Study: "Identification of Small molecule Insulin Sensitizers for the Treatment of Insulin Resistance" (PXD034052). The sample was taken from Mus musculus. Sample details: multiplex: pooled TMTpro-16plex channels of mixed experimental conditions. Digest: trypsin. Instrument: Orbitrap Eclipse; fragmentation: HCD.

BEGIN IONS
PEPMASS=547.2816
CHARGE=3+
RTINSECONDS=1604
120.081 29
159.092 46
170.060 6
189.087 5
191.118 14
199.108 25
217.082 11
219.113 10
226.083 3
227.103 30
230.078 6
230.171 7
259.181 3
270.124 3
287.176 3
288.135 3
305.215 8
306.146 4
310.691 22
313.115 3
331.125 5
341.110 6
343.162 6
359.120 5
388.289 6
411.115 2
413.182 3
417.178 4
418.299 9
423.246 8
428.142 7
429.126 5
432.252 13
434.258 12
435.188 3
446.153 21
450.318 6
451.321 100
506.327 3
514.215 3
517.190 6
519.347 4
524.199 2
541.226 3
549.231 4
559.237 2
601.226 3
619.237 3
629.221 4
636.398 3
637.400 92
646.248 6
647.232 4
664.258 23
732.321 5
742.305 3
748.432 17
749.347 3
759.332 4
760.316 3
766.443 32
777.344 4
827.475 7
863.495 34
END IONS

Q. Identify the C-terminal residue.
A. Lysine [K].

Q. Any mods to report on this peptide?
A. Yes, as follows: a TMTpro tag on K11.

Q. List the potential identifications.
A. FASENDLPEWK[TMTpro] [secure, 99%]

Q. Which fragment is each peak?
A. 451.321 (y1), 637.400 (y2), 766.443 (y3), 863.495 (y4), 432.252 (y4 2+), 219.113 (b2), 306.146 (b3), 435.188 (b4), 549.231 (b5), 664.258 (b6), 777.344 (b7), 310.691 (y2-NH3 2+), 748.432 (y3-H2O), 423.246 (y4-H2O 2+), 288.135 (b3-H2O), 417.178 (b4-H2O), 646.248 (b6-H2O), 647.232 (b6-NH3), 759.332 (b7-H2O), 760.316 (b7-NH3), 191.118 (a2), 749.347 (a7), 189.087 (internal SE-CO), 199.108 (internal PE-CO), 217.082 (internal SE), 227.103 (internal PE), 230.078 (internal ND), 313.115 (internal SEN-H2O), 331.125 (internal SEN), 341.110 (internal END-H2O), 343.162 (internal NDL), 359.120 (internal END), 413.182 (internal PEW), 446.153 (internal SEND), 120.081 (Imm-F), 159.092 (Imm-W), 305.215 (cleaved tag)

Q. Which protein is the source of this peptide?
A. Ran-specific GTPase-activating protein (Ranbp1, P34022), residues 58 to 68; the same sequence is also encoded elsewhere (other genes: 1).

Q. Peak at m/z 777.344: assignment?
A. The peak at m/z 777.344 belongs to b7, i.e. the first 7 residues (FASENDL), charge 1+.

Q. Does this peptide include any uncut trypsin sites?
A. The peptide contains none.